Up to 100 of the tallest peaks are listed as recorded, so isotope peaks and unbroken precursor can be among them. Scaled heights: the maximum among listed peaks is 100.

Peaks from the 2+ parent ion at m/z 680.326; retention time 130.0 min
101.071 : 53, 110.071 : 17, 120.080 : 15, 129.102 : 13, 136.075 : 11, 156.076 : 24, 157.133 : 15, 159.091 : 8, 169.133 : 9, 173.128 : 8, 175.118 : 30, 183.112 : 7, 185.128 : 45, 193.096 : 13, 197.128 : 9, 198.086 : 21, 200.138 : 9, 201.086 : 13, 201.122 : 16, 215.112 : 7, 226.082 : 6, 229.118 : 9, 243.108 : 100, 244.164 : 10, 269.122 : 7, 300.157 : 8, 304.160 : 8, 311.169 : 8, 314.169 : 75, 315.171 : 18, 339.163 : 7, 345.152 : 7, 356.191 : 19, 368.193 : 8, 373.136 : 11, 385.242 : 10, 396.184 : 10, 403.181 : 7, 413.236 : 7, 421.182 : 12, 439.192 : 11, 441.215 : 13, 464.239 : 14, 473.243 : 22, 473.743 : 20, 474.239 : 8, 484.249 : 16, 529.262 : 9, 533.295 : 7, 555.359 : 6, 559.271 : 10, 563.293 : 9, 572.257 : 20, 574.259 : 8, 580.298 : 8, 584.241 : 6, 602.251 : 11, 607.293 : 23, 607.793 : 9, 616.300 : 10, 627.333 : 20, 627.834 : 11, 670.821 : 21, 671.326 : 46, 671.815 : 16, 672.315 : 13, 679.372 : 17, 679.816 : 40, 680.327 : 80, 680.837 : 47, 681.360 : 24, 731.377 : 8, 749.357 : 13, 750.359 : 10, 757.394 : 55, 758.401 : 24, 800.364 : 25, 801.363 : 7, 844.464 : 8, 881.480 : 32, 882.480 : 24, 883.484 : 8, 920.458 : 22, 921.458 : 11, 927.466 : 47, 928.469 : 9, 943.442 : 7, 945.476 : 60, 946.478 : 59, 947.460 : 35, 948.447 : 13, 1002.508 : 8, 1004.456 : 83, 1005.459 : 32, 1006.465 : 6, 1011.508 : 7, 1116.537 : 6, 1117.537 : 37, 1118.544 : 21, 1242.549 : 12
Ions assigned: 243.108 is b2; 1004.456 is y8; 680.327 is precursor++; 101.071 is a1; 671.326 is y5; 1117.537 is y9; 1005.459 is y8 isotope; 175.118 is y1; 800.364 is y6; 607.293 is y10-H2O++; 1118.544 is y9 isotope; 572.257 is y4; 356.191 is b3; 110.071 is H immonium; 671.815 is precursor-NH3++; 120.080 is F immonium; 672.315 is precursor-NH3++ isotope; 441.215 is y3; 396.184 is b4-NH3; 616.300 is y10++; 559.271 is y9++; 607.793 is y10-H2O++ isotope; 304.160 is y2; 215.112 is a2; 801.363 is y6 isotope; 339.163 is b3-NH3; 226.082 is b2-NH3; 1006.465 is y8 2nd isotope
Match: [Carbamidomethyl]-ANIGFEVMHER
Assignment confidence: tentative, 55%

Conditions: Sample conditions: organism: Synechococcus; treatment: cyanophage infection. Enzyme: trypsin. The measurements used Q Exactive as the mass spectrometer and HCD for fragmentation.